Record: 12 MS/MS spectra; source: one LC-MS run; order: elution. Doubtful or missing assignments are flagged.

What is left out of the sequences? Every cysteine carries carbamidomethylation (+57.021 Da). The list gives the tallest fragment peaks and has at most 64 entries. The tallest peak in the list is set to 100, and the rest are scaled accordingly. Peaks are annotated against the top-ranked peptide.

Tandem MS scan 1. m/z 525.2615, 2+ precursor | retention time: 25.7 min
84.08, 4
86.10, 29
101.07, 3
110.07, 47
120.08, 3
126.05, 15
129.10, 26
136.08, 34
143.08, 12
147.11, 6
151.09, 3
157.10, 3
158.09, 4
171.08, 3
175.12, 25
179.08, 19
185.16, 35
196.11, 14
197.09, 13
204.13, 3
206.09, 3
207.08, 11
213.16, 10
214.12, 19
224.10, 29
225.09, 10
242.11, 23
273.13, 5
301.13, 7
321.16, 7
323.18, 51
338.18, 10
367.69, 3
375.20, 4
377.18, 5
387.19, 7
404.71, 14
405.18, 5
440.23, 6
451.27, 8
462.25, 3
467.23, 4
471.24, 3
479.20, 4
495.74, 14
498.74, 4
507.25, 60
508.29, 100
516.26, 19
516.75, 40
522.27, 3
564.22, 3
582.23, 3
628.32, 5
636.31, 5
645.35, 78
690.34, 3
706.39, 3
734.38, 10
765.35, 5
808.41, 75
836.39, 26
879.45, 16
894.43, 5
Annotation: 175.12 -> y1 +R, 338.18 -> y2 +Y, 451.27 -> y3 +L, 508.29 -> y4 +G, 645.35 -> y5 +H, 323.18 -> y5^2, 808.41 -> y6 +Y, 404.71 -> y6^2, 879.45 -> y7 +A, 440.23 -> y7^2, 171.08 -> b1 +[Acetyl]-Q, 242.11 -> b2 +A, 405.18 -> b3 +Y, 158.09 -> y1-17, 321.16 -> y2-17, 628.32 -> y5-17, 224.10 -> b2-18, 225.09 -> b2-17, 582.23 -> b5-17, 143.08 -> a1, 214.12 -> a2, 377.18 -> a3, 516.26 -> p-18^2, 516.75 -> p-17^2, 273.13 -> internal YH-28, 301.13 -> internal YH, 471.24 -> internal YHGL, 86.10 -> imm. L/I, 101.07 -> imm. Q, 110.07 -> imm. H, 136.08 -> imm. Y
Leading candidate: [Acetyl]-QAYHGLYR
Est. probability: 0.90
Theoretical neutral mass: 1048.5090 Da

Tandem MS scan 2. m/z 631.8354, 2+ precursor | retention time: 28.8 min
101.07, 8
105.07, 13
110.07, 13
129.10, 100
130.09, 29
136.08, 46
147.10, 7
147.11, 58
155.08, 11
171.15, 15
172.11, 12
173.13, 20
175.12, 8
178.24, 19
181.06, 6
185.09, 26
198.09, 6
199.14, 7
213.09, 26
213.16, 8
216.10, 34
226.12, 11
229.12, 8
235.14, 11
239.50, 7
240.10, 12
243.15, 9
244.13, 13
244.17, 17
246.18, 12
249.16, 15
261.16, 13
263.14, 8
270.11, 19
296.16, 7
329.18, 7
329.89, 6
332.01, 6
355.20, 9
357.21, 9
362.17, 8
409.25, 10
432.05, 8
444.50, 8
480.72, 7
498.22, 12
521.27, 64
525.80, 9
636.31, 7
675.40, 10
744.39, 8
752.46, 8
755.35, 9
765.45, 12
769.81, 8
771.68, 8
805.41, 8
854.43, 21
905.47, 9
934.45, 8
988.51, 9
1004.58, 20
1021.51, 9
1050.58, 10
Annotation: 147.11 -> y1 +K, 246.18 -> y2 +V, 409.25 -> y3 +Y, 765.45 -> y6 +KEV, 1050.58 -> y9 +GLD, 525.80 -> y9^2, 213.09 -> b2 +[Delta:H(2)C(2)]-GE, 270.11 -> b3 +G, 498.22 -> b5 +LD, 755.35 -> b7 +KE, 854.43 -> b8 +V, 129.10 -> y1-18, 130.09 -> y1-17, 185.09 -> a2, 357.21 -> internal LDK, 136.08 -> imm. Y
Leading candidate: [Delta:H(2)C(2)]-GEGLDKEVYVK
Est. probability: 0.80
Other possibilities: something else, 0.20

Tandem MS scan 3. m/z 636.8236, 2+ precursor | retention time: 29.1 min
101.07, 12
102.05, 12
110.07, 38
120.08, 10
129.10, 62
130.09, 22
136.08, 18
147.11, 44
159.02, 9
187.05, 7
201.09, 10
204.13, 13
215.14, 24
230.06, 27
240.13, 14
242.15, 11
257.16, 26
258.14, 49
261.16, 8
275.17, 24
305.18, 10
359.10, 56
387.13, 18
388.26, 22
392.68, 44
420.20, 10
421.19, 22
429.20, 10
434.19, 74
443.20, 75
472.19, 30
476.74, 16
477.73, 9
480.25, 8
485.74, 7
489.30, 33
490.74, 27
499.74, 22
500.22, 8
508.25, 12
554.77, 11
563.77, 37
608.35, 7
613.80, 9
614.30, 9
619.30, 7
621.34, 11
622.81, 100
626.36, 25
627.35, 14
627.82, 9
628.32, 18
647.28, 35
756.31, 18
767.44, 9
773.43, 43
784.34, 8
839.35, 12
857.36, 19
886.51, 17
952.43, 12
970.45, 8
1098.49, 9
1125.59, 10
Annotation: 147.11 -> y1 +K, 275.17 -> y2 +Q, 388.26 -> y3 +L, 489.30 -> y4 +T, 626.36 -> y5 +H, 773.43 -> y6 +F, 886.51 -> y7 +I, 387.13 -> b4, 500.22 -> b5 +I, 647.28 -> b6 +F, 784.34 -> b7 +H, 392.68 -> b7^2, 443.20 -> b8^2 +T, 499.74 -> b9^2 +L, 563.77 -> b10^2 +Q, 129.10 -> y1-18, 130.09 -> y1-17, 257.16 -> y2-18, 258.14 -> y2-17, 608.35 -> y5-18, 187.05 -> b2-18, 434.19 -> b8-18^2, 490.74 -> b9-18^2, 554.77 -> b10-18^2, 627.82 -> p-18^2, 628.32 -> p-17^2, 215.14 -> internal TL, 242.15 -> internal LQ, 480.25 -> internal HTLQ, 101.07 -> imm. Q, 110.07 -> imm. H, 120.08 -> imm. F
Leading candidate: M[Oxidation]GAE[Dehydrated]IFHTLQK
Est. probability: 0.80
Other possibilities: something else, 0.20

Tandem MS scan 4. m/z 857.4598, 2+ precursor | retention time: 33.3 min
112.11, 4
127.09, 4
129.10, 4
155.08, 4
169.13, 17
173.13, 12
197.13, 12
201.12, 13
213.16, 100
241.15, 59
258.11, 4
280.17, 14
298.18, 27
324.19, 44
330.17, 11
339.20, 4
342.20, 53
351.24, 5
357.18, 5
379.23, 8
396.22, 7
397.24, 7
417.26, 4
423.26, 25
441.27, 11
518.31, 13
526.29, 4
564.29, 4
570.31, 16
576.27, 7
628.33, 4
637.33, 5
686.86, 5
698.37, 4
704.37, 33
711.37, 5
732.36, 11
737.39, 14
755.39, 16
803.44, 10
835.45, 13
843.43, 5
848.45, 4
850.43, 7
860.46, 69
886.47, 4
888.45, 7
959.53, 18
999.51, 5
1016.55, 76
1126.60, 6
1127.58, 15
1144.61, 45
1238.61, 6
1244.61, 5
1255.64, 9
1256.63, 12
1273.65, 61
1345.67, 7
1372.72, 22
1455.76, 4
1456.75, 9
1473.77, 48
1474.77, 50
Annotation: 417.26 -> y3 +NRK, 518.31 -> y4 +T, 704.37 -> y6 +GE, 803.44 -> y7 +V, 860.46 -> y8 +G, 959.53 -> y9 +V, 1016.55 -> y10 +G, 1144.61 -> y11 +Q, 1273.65 -> y12 +E, 637.33 -> y12^2, 1372.72 -> y13 +V, 686.86 -> y13^2, 1473.77 -> y14 +T, 737.39 -> y14^2, 241.15 -> b2 +[Delta:H(2)C(2)]-TI, 342.20 -> b3 +T, 441.27 -> b4 +V, 570.31 -> b5 +E, 698.37 -> b6 +Q, 755.39 -> b7 +G, 129.10 -> y1-18, 843.43 -> y8-17, 999.51 -> y10-17, 1126.60 -> y11-18, 1127.58 -> y11-17, 564.29 -> y11-17^2, 1255.64 -> y12-18, 1256.63 -> y12-17, 628.33 -> y12-18^2, 1455.76 -> y14-18, 1456.75 -> y14-17, 324.19 -> b3-18, 423.26 -> b4-18, 213.16 -> a2, 848.45 -> p-18^2, 173.13 -> internal TV-28, 201.12 -> internal TV, 258.11 -> internal EQ, 330.17 -> internal TVE, 357.18 -> internal VEQ, 1474.77 -> y14 M+1
Leading candidate: [Delta:H(2)C(2)]-TITVEQGVGVGETNRK
Est. probability: 0.75
Other possibilities: something else, 0.25

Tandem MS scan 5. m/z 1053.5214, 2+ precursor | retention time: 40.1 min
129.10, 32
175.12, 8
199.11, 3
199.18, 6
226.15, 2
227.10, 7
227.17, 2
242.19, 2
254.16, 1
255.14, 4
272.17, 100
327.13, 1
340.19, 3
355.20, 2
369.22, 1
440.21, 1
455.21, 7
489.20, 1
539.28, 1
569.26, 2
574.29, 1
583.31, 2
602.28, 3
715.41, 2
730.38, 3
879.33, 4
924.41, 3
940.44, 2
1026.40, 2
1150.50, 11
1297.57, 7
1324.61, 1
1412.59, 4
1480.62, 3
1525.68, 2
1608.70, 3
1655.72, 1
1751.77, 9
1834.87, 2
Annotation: 175.12 -> y1 +R, 272.17 -> y2 +P, 924.41 -> y8, 1150.50 -> y10 +PE, 1297.57 -> y11 +F, 1412.59 -> y12 +D, 1525.68 -> y13 +I, 1751.77 -> y15 +PE, 940.44 -> y16^2 +K, 227.17 -> b2 +II, 1834.87 -> b16, 254.16 -> y2-18, 255.14 -> y2-17, 583.31 -> b10-17^2, 199.18 -> a2, 199.11 -> internal PE-28, 226.15 -> internal KP, 227.10 -> internal PE, 242.19 -> internal IK, 340.19 -> internal PEI, 355.20 -> internal KPE, 455.21 -> internal PEID, 489.20 -> internal DFPE, 602.28 -> internal PEIDF
Leading candidate: IIKPEIDFPEGTSEYDPR
Est. probability: 0.99
Theoretical neutral mass: 2105.0317 Da | Specificity: one end was not made by the enzyme

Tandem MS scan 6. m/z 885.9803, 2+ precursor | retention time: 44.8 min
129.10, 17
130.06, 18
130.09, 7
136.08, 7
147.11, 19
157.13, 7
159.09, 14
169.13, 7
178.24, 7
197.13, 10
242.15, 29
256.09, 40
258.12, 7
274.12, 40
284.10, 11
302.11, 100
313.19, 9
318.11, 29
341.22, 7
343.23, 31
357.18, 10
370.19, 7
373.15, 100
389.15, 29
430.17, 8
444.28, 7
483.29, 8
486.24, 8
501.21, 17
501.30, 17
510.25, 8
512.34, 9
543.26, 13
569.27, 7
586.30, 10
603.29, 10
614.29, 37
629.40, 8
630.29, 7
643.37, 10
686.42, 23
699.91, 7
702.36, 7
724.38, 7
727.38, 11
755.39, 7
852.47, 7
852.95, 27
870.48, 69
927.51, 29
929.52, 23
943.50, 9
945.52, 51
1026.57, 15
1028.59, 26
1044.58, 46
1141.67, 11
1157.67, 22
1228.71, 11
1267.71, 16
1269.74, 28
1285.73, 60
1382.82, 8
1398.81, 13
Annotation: 147.11 -> y1 +K, 343.23 -> y3 +PV, 444.28 -> y4 +T, 501.30 -> y5 +G, 629.40 -> y6 +K, 686.42 -> y7 +G, 945.52 -> y9 +GW[Oxidation], 1044.58 -> y10 +V, 1157.67 -> y11 +I, 1228.71 -> y12 +A, 1285.73 -> y13 +G, 643.37 -> y13^2, 1398.81 -> y14 +I, 699.91 -> y14^2, 302.11 -> b2 +DW, 373.15 -> b3 +A, 486.24 -> b4 +I, 543.26 -> b5 +G, 614.29 -> b6 +A, 727.38 -> b7 +I, 129.10 -> y1-18, 130.09 -> y1-17, 483.29 -> y5-18, 870.48 -> y8-18, 927.51 -> y9-18, 1026.57 -> y10-18, 1267.71 -> y13-18, 284.10 -> b2-18, 274.12 -> a2, 586.30 -> a6, 169.13 -> internal PV-28, 197.13 -> internal PV, 242.15 -> internal AIG, 258.12 -> internal WA, 313.19 -> internal AIGA, 341.22 -> internal GAIV, 159.09 -> imm. W
Leading candidate: DWAIGAIVGW[Oxidation]GKGTPVK
Est. probability: 0.75
Other possibilities: something else, 0.25

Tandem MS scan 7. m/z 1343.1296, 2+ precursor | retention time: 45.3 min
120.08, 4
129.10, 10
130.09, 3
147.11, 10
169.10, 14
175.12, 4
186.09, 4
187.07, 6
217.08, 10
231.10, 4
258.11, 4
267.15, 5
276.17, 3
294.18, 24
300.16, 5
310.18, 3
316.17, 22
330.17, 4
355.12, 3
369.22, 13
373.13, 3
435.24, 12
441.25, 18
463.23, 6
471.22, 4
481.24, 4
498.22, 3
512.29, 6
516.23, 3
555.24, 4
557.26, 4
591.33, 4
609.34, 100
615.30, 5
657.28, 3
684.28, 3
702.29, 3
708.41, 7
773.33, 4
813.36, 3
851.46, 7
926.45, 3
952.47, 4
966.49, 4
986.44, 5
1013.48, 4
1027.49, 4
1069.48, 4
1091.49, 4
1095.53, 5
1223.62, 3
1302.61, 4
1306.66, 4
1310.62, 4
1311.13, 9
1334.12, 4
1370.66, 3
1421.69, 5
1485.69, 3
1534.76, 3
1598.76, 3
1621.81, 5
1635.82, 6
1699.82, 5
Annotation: 147.11 -> y1 +K, 294.18 -> y2 +F, 441.25 -> y3 +F, 512.29 -> y4 +A, 609.34 -> y5 +P, 708.41 -> y6 +V, 851.46 -> y7 +E[Methyl], 966.49 -> y8 +D, 1095.53 -> y9 +E, 1223.62 -> y10 +K, 1370.66 -> y11 +M[Oxidation], 1485.69 -> y12 +D, 1598.76 -> y13 +L, 1699.82 -> y14 +T, 217.08 -> b2 +SE, 330.17 -> b3 +L, 516.23 -> b5 +GE, 702.29 -> b7 +GE, 773.33 -> b8 +A, 986.44 -> b10 +NV, 129.10 -> y1-18, 130.09 -> y1-17, 276.17 -> y2-18, 1306.66 -> y11-64, 1421.69 -> y12-64, 1635.82 -> y14-64, 498.22 -> b5-18, 555.24 -> b6-18, 684.28 -> b7-18, 1069.48 -> b11-18, 1311.13 -> p-64^2, 1334.12 -> p-18^2, 169.10 -> internal PA, 186.09 -> internal AN, 187.07 -> internal GE, 258.11 -> internal GEA, 300.16 -> internal ELG, 316.17 -> internal PAF, 373.13 -> internal GEGE, 463.23 -> internal PAFF, 120.08 -> imm. F
Leading candidate: SELGEGEANVTLDM[Oxidation]KEDE[Methyl]VPAFFK
Est. probability: 0.90
Theoretical neutral mass: 2684.2527 Da

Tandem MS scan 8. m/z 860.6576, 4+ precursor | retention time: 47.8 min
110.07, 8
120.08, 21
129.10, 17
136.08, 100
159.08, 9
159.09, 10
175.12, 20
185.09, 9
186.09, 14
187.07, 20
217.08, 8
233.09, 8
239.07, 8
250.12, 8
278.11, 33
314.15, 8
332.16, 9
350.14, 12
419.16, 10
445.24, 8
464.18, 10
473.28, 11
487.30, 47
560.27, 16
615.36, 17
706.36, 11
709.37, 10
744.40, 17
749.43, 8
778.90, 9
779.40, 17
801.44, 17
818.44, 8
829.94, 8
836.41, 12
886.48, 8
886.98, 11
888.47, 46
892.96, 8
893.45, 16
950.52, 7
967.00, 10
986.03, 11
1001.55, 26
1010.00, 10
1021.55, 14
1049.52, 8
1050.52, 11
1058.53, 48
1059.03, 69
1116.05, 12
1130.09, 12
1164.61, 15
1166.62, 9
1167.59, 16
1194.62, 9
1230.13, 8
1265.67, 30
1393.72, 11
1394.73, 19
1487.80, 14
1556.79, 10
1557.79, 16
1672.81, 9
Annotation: 175.12 -> y1 +R, 1167.59 -> y10, 709.37 -> y12^2 +HL, 829.94 -> y14^2 +LQ, 886.48 -> y15^2 +L, 950.52 -> y16^2 +Q, 986.03 -> y17^2 +A, 1021.55 -> y18^2 +A, 110.07 -> imm. H, 120.08 -> imm. F, 159.09 -> imm. W, 886.98 -> y15^2 M+1
Leading candidate: FAEM[Oxidation]NGWEAESEAAQLLQHLGVQEDAHQKR isolated at M+1
Est. probability: 0.45
Other possibilities: FAEM[Oxidation]N[Deamidated]GWEAESEAAQLLQHLGVQEDAHQKR, 0.25; FAEMNGW[Oxidation]EAESEAAQLLQHLGVQEDAHQKR isolated at M+1, 0.20

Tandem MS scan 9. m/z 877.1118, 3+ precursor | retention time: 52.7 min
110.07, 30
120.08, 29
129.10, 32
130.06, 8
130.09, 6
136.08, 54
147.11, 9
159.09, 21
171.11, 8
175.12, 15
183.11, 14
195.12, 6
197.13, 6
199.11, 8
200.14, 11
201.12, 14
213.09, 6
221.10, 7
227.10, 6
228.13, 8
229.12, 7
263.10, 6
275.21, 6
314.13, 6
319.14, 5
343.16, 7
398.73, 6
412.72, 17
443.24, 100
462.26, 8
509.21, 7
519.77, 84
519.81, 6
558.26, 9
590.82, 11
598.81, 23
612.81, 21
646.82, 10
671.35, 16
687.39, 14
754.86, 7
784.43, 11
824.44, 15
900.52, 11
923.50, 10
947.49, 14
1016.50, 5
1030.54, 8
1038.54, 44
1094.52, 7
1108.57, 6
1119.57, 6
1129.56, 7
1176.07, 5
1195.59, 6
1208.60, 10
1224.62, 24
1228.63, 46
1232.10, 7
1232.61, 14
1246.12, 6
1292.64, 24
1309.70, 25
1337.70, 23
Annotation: 175.12 -> y1 +R, 443.24 -> y4 +PNG, 558.26 -> y5 +D, 671.35 -> y6 +I, 784.43 -> y7 +L, 947.49 -> y8 +Y, 1195.59 -> y10 +TM[Oxidation], 1292.64 -> y11 +P, 646.82 -> y11^2, 687.39 -> b5, 824.44 -> b6 +H, 412.72 -> b6^2, 923.50 -> b7 +V, 462.26 -> b7^2, 1038.54 -> b8 +D, 519.77 -> b8^2, 1224.62 -> b9 +W, 612.81 -> b9^2, 1337.70 -> b10 +I, 1030.54 -> y9-64, 1228.63 -> y11-64, 1309.70 -> a10, 171.11 -> internal PT-28, 199.11 -> internal PT, 201.12 -> internal ID-28, 213.09 -> internal DP, 229.12 -> internal ID, 509.21 -> internal PTM[Oxidation]Y, 110.07 -> imm. H, 136.08 -> imm. Y, 159.09 -> imm. W
Leading candidate: [Delta:H(2)C(2)]-IDRLYHVDWIPTM[Oxidation]YLIDPNGR
Est. probability: 0.55
Other possibilities: something else, 0.45

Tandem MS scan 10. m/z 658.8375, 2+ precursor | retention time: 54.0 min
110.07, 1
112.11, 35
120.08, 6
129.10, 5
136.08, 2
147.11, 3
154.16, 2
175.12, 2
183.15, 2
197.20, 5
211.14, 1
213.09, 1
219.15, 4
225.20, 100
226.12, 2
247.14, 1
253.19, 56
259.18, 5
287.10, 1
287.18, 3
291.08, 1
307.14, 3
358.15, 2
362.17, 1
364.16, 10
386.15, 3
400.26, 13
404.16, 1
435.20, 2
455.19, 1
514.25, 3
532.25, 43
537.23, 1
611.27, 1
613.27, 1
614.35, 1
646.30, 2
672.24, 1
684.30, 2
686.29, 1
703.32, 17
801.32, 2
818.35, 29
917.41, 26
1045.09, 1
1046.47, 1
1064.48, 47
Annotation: 147.11 -> y1 +K, 307.14 -> y2 +C, 364.16 -> y3 +G, 435.20 -> y4 +A, 532.25 -> y5 +P, 646.30 -> y6 +N, 703.32 -> y7 +G, 818.35 -> y8 +D, 917.41 -> y9 +V, 1064.48 -> y10 +F, 253.19 -> b2 +[Delta:H(2)C(2)]-LL, 400.26 -> b3 +F, 614.35 -> b5 +VD, 129.10 -> y1-18, 686.29 -> y7-17, 801.32 -> y8-17, 1046.47 -> y10-18, 112.11 -> a1, 225.20 -> a2, 219.15 -> internal FV-28, 226.12 -> internal PAG, 247.14 -> internal FV, 287.10 -> internal DGN, 362.17 -> internal FVD, 386.15 -> internal PAGC, 120.08 -> imm. F
Leading candidate: [Delta:H(2)C(2)]-LLFVDGNPAGCK
Est. probability: 0.85
Other possibilities: something else, 0.15
Theoretical neutral mass: 1315.6595 Da

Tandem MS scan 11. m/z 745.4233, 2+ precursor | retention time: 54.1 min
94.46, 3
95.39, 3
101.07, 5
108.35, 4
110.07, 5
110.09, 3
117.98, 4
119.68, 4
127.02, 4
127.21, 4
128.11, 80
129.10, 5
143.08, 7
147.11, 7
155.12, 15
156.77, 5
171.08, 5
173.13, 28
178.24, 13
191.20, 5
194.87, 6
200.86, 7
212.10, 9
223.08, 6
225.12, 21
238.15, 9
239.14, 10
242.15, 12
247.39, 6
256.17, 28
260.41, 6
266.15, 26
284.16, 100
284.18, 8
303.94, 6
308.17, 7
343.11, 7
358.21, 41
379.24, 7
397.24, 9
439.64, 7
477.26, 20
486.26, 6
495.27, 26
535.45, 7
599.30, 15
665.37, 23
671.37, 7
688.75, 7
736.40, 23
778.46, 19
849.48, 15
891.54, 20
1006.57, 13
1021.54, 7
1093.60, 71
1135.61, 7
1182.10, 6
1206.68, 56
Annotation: 147.11 -> y1 +K, 358.21 -> y3 +PN, 495.27 -> y4 +H, 665.37 -> y6 +GI, 778.46 -> y7 +L, 891.54 -> y8 +L, 1006.57 -> y9 +D, 1093.60 -> y10 +S, 1206.68 -> y11 +I, 284.16 -> b2 +[Acetyl]-IQ, 397.24 -> b3 +I, 599.30 -> b5 +SD, 129.10 -> y1-18, 477.26 -> y4-18, 266.15 -> b2-18, 379.24 -> b3-18, 128.11 -> a1, 256.17 -> a2, 212.10 -> internal PN, 242.15 -> internal QI, 308.17 -> internal GIH, 101.07 -> imm. Q, 110.07 -> imm. H
Leading candidate: [Acetyl]-IQISDLLGIHPNK
Est. probability: 0.75
Other possibilities: something else, 0.25

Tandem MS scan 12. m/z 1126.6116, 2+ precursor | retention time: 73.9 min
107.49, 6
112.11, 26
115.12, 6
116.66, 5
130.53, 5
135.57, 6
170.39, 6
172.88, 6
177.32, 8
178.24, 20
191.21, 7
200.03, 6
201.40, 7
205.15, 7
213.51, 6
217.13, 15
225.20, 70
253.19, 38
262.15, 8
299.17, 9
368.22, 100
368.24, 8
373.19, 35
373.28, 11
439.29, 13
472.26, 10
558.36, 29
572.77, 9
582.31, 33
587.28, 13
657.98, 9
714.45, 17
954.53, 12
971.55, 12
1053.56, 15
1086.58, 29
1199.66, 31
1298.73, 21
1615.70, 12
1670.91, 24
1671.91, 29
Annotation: 373.28 -> y3 +LIK, 558.36 -> y5 +GQ, 714.45 -> y7 +GV, 971.55 -> y9 +QE, 1086.58 -> y10 +D, 1199.66 -> y11 +L, 1298.73 -> y12 +V, 1670.91 -> y15 +PFQ, 253.19 -> b2 +[Delta:H(2)C(2)]-IL, 368.22 -> b3 +D, 582.31 -> b5 +VD, 1053.56 -> b9, 954.53 -> y9-17, 112.11 -> a1, 225.20 -> a2, 299.17 -> internal GQL, 373.19 -> internal PFQ, 472.26 -> internal PFQV, 1671.91 -> y15 M+1
Leading candidate: [Delta:H(2)C(2)]-ILDVDPFQVLDQEGVGQLIK
Est. probability: 0.90
Theoretical neutral mass: 2251.2100 Da

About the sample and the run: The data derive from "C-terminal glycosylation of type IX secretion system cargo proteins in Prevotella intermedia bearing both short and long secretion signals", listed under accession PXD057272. Biological source: Prevotella intermedia ATCC 25611 = DSM 20706. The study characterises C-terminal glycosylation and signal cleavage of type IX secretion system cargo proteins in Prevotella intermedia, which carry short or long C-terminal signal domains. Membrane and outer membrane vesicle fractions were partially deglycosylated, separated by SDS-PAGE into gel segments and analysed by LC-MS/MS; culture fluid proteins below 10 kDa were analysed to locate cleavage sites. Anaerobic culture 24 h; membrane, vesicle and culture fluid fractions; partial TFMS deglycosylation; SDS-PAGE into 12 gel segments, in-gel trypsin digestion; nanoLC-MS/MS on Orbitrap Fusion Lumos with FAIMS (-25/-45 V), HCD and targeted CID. Recorded for this sample: strain: ATCC 25611; medium: brain-heart infusion and tryptic soy broth with hemin, vitamin K and cysteine; time: 24 h growth. The peptides result from digestion with trypsin. Instrument: Orbitrap Fusion Lumos.